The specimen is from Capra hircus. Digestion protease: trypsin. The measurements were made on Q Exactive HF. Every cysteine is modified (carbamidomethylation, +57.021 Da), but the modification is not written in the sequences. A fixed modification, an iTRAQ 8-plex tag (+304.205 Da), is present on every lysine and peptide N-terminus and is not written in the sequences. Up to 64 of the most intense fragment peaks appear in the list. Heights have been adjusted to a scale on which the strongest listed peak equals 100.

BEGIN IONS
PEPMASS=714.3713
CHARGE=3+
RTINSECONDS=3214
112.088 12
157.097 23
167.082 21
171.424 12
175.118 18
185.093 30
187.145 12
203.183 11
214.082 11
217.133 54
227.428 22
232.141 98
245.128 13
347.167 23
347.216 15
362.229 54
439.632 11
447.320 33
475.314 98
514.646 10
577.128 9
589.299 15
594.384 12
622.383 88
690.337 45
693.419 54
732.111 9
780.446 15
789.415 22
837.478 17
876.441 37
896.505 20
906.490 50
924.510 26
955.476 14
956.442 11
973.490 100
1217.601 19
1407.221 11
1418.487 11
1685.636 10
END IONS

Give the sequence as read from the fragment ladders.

The neutral mass of the precursor (m/z 714.3713, 3+) is 2140.092 Da.

y series, read from the C-terminus, beginning at water plus a proton (19.018):
y1 175.118: +156.100 = R
y2 232.141: +57.023 = G
y3 347.167: +115.026 = D
y5 589.299: +242.132 = tentatively E + L/I, order unknown
y6 690.337: +101.038 = T
y7 789.415: +99.078 = V
y8 876.441: +87.026 = S
y9 973.490: +97.049 = P
y11 1217.601: +244.111 = tentatively F + P, or L/I + M, order unknown
Remaining mass between the last y ion and MH+: 923.50 = an unassigned stretch

The b ladder begins at 1.007 (a proton) and is read from the N-terminus:
b1 362.229: +361.222 = G with the terminal +304.21
b2 475.314: +113.085 = L/I
b3 622.383: +147.069 = F
b4 693.419: +71.036 = A
b5 780.446: +87.027 = S
b6 837.478: +57.032 = G
b7 924.510: +87.032 = S

Reading, N- to C-terminus: GLFASGS[gap 244.111]PSVT[gap 242.132]DGR (unresolved stretches are given as masses). Any L could be I.

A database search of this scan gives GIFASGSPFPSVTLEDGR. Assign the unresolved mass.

244.111 Da is PF, whose residues add up to 244.121.
242.132 Da is LE, whose residues add up to 242.127.
Its calculated mass is 2140.111 Da, and the precursor gives 2140.092.

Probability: 0.99
Peak assignments: 112.088 Imm-R-NH3, 157.097 internal SP-CO, 167.082 internal SP-H2O, 175.118 y1, 185.093 internal SP, 217.133 internal PF-CO, 232.141 y2, 245.128 internal PF, 347.167 y3, 362.229 b1, 447.320 a2, 475.314 b2, 589.299 y5, 594.384 a3, 622.383 b3, 690.337 y6, 693.419 b4, 780.446 b5, 789.415 y7, 837.478 b6, 876.441 y8, 896.505 a7, 906.490 b7-H2O, 924.510 b7, 955.476 y9-H2O, 973.490 y9, 1217.601 y11